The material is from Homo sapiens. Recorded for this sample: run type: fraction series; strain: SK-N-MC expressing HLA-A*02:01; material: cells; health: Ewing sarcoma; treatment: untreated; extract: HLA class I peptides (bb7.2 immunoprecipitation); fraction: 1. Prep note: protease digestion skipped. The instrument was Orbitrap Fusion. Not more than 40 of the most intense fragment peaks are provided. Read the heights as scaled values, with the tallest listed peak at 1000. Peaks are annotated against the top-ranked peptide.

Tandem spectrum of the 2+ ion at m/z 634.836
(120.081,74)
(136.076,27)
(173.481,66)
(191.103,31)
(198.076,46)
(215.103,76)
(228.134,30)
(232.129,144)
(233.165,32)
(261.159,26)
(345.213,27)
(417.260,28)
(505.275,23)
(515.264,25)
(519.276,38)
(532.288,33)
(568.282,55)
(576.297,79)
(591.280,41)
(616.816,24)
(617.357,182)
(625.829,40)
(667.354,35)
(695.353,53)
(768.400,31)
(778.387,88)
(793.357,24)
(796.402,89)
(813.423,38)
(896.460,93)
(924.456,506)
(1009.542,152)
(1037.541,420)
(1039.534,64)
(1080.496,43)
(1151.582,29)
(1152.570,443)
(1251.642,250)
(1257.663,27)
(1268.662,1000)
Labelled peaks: y2 = 232.13, y3 = 345.21, b2 = 261.16, b3 = 417.26, b4 = 532.29, b5 = 695.35, b6 = 796.40, b7 = 924.46, b8 = 1037.54, b8^2 = 519.28, b9 = 1151.58, b9^2 = 576.30, y2-NH3 = 215.10, b4-NH3 = 515.26, b6-H2O = 778.39, a2 = 233.17, a5 = 667.35, a6 = 768.40, a7 = 896.46, a8 = 1009.54, prec-H2O^2 = 625.83, prec = 1268.66, internal IN = 228.13, imm F = 120.08, imm Y = 136.08
ID: FLRDYTQINV (confident, 99%)
Chemical formula: C58H89N15O17
Theoretical neutral mass: 1267.6561 Da
Explained intensity: 70%
Bonds covered: 8 of 9
Species: Homo sapiens